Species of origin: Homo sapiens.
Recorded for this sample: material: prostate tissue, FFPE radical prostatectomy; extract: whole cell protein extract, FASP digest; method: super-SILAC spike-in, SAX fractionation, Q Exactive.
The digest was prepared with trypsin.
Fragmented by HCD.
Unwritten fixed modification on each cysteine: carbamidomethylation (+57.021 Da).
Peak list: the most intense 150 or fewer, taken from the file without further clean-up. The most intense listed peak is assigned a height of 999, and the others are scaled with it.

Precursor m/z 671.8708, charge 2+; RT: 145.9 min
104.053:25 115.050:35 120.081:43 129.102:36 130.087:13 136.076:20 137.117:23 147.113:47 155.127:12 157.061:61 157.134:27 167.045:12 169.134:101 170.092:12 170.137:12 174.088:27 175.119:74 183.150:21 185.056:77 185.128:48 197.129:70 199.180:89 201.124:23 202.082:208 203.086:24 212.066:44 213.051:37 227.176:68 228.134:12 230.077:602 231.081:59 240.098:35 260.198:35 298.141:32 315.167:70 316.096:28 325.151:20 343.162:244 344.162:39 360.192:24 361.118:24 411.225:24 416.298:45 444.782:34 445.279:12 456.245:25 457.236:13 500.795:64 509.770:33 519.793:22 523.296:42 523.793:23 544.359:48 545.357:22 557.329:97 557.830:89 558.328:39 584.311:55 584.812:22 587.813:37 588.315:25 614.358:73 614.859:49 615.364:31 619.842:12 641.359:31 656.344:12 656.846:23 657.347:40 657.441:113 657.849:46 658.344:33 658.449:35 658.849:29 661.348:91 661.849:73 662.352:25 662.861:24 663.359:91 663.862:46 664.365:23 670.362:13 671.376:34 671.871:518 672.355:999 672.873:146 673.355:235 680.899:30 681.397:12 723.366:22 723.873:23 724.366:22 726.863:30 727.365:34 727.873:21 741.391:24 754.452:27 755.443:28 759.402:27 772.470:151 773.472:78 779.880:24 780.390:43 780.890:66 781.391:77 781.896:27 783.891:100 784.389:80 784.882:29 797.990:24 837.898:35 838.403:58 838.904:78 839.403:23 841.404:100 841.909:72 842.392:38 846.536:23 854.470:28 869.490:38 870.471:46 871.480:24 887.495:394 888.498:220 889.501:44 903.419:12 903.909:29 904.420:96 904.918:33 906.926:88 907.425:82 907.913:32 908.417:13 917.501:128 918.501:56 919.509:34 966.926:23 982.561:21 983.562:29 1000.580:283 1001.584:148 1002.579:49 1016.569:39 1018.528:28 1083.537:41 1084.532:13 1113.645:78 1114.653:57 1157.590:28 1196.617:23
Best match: DNLLDDLQRLK
ID confidence: confident
Mods: none
Protein: Desmin (DES, P17661)
Position in protein: 181-191
Taxon: Homo sapiens
Order taken from the database: none
What each peak is:
- b2, 230.077
- parent(2+), 671.871
- y7, 887.495
- y8, 1000.580
- b3, 343.162
- y7 13C, 888.498
- a2, 202.082
- y6, 772.470
- y8 13C, 1001.584
- y5, 657.441
- y9(2+), 557.329
- parent-NH3(2+), 663.359
- y9(2+) 13C, 557.830
- int LL-CO, 199.180
- y6 13C, 773.472
- y10(2+), 614.358
- a3, 315.167
- int LL, 227.176
- y8(2+), 500.795
- b2 13C, 231.081
- y8 13C2, 1002.579
- y10(2+) 13C, 614.859
- y4, 544.359
- y1, 147.113
- y7-NH3, 870.471
- parent-NH3(2+) 13C, 663.862
- y3, 416.298
- b2-H2O, 212.066
- y7 13C2, 889.501
- b9, 1083.537
- y9(2+) 13C2, 558.328
- b3 13C, 344.162
- y7-H2O, 869.490
- b2-NH3, 213.051
- y1-H2O, 129.102
- y2, 260.198
- y5 13C, 658.449
- y10(2+) 13C2, 615.364
- y8-NH3, 983.562
- y6-NH3, 755.443
- y6-H2O, 754.452
- b4, 456.245
- y7-NH3 13C, 871.480
- a2 13C, 203.086
- parent-NH3(2+) 13C2, 664.365
- b10, 1196.617
- y8-H2O, 982.561
- b3-H2O, 325.151
- y1-NH3, 130.087
- b9 13C, 1084.532
- int NL, 228.134